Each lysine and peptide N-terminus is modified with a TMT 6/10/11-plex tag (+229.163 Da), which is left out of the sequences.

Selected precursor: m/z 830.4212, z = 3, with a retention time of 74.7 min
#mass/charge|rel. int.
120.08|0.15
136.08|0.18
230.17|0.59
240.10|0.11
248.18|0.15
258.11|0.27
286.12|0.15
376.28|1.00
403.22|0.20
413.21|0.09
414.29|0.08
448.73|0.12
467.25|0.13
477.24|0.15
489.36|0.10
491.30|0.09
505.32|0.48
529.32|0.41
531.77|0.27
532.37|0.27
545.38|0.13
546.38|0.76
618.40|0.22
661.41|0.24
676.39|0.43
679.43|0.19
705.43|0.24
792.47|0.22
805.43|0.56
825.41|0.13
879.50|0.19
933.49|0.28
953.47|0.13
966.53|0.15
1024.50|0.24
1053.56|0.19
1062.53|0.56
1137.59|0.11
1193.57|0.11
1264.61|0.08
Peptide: ALDFEQEM[Oxidation]ATAASSSSLEK (confident, 99%)
Mods: oxidation on M8; Mass error: +0.4 ppm; Matched intensity: 58%; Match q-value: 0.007; Protein: Actin (Q6U1K1); Peptide ends: one end was not made by the enzyme; Order not shown by the fragments: A1-L2, M8-A12
Assignments: 376.28 y1 | 230.17 intact tag | 805.43 b5 | 1062.53 b7 | 505.32 y2 | 676.39 b4 | 529.32 b3 | 933.49 b6 | 258.11 internal EQ | 705.43 y4 | 618.40 y3 | 792.47 y5 | 879.50 y6 | 120.08 imm F | 966.53 y7 | 240.10 internal EQ-H2O | 414.29 b2

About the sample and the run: The sample was obtained from Haliotis discus hannai. The sample: run type: fraction series; material: cerebral ganglion; time of day: 00:00 (group D) and 12:00 (group L) mixed in TMT set. Digestion enzyme: trypsin. Instrument: LTQ FT (fragmentation by HCD).